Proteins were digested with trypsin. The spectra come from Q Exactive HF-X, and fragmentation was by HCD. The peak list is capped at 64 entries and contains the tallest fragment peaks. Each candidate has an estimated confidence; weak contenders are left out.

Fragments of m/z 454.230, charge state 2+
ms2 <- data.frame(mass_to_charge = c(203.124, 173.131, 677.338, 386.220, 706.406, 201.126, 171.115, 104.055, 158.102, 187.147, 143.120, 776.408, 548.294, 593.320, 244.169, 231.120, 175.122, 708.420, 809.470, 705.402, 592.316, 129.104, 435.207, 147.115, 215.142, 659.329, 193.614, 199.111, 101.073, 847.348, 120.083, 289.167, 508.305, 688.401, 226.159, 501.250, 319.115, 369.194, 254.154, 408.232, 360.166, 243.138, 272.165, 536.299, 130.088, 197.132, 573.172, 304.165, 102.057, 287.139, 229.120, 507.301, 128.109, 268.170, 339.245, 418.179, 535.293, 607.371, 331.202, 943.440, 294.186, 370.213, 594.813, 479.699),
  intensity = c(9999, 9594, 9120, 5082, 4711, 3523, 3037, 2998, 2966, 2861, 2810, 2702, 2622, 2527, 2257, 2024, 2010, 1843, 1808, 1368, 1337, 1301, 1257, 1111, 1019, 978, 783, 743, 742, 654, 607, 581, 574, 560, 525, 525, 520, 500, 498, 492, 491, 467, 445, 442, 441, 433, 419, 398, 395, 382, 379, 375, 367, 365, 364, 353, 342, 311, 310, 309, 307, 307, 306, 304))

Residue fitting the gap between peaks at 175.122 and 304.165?
Gap of 129.043 observed, consistent with residue mass 129.043 for glutamate (E).

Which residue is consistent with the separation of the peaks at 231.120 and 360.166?
The difference is 129.046, which corresponds to glutamate (E), residue mass 129.043.

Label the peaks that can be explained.
  102.057 immonium E
  104.055 immonium M
  175.122 y1
  203.124 a2
  231.120 b2
  287.139 y2-NH3
  304.165 y2
  360.166 b3
  418.179 y3-NH3
  435.207 y3
  548.294 y4
  659.329 y5-H2O
  677.338 y5
  776.408 y6

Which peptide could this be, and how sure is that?
MVELMER (99%)
Probable second peptide in the scan: TVIGFGSPK, 2+, precursor 453.27. Ions: y1 147.115, b2 201.126, y2 244.169, y3 331.202, y5 535.293, y6 592.316, y7 705.402